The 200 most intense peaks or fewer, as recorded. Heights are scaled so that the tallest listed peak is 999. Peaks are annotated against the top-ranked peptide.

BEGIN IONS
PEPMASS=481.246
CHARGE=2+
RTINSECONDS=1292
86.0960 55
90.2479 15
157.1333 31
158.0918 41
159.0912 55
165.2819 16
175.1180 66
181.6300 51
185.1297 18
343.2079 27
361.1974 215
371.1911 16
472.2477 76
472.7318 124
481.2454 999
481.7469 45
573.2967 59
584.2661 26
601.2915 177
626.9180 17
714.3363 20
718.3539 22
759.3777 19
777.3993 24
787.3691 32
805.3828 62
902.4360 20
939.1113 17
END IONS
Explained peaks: 175.1180 = y_1; 361.1974 = y_2; 718.3539 = y_5; 805.3828 = y_6; 343.2079 = b_3; 472.2477 = b_4; 601.2915 = b_5; 787.3691 = b_6; 158.0918 = y_1-NH3; 584.2661 = b_5-NH3; 573.2967 = a_5; 759.3777 = a_6; 472.7318 = precursor-NH3++; 481.2454 = precursor++; 159.0912 = imm(W); 481.7469 = precursor++ isotope
Candidate peptides:
  RSVEEWR	0.99
Molecular formula: C41H64N14O13
Calculated monoisotopic mass: 960.4777 Da
Intensity explained: 87%

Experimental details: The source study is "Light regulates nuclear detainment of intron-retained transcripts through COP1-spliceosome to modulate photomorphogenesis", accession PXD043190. Sample origin: Arabidopsis thaliana. Sample conditions: genotype: DCS3 overexpression (HA tag); treatment: immunoprecipitation bait DCS3 (HA tag). Peptides were produced with trypsin as the protease. Acquired on Orbitrap Fusion with HCD.